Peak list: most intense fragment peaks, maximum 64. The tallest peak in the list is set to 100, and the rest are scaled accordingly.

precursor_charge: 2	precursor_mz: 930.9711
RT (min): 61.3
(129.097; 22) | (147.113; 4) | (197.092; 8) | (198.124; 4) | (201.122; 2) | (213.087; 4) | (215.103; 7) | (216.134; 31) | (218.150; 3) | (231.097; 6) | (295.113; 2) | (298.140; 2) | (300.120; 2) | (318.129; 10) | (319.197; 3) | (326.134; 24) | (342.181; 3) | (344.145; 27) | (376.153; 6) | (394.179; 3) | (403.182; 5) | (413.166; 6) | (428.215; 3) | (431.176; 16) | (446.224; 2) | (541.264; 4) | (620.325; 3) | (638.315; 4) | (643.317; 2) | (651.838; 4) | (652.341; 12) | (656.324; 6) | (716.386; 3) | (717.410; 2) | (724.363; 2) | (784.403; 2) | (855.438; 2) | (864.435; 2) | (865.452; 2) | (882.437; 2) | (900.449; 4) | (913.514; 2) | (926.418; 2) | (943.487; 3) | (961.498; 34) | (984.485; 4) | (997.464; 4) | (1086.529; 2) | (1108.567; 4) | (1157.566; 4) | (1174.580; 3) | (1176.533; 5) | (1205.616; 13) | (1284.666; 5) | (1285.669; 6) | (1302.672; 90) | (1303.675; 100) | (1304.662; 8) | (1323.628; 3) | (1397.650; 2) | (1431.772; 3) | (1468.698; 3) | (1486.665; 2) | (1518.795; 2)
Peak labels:
147.113: y1+
218.150: y2+
319.197: y3+
620.325: y6+
961.498: y9+
1108.567: y10+
1205.616: y11+
1302.672: y12+
651.838: y12++
215.103: b2+
344.145: b3+
431.176: b4+
656.324: b6+
900.449: b8+
201.122: y2-NH3+
943.487: y9-H2O+
1284.666: y12-H2O+
197.092: b2-H2O+
326.134: b3-H2O+
413.166: b4-H2O+
541.264: b5-H2O+
638.315: b6-H2O+
882.437: b8-H2O+
403.182: a4+
198.124: internal SK-H2O
213.087: internal TE-H2O
216.134: internal SK
231.097: internal TE
300.120: internal TES-H2O
318.129: internal TES
342.181: internal PPF
446.224: internal TESK
1285.669: y12-H2O+ isotope
1303.675: y12+ isotope
Ranking: {"[Acetyl]-ATESKPPFPPFTAETAK": 0.99}
Formula: C86H129N19O27; Calculated monoisotopic mass: 1859.9305 Da; Precursor error: -1.5 ppm; Cleavages seen: 11 of 16; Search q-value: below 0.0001; Measured neutral mass: 1859.928 Da; Residues the ladder does not order: A1-T2, P9-F11, T12-E14
Probably mixed in: DIM[Oxidation]YFNDDDGTALVEK, 2+, precursor 931.41. Ions: b3+ 376.153, y7+ 717.410, y11+ 1176.533, y13+ 1486.665

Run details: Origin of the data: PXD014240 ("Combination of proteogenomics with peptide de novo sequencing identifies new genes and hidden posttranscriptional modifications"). Taxonomy: Sordaria macrospora. Proteolytic enzyme: trypsin.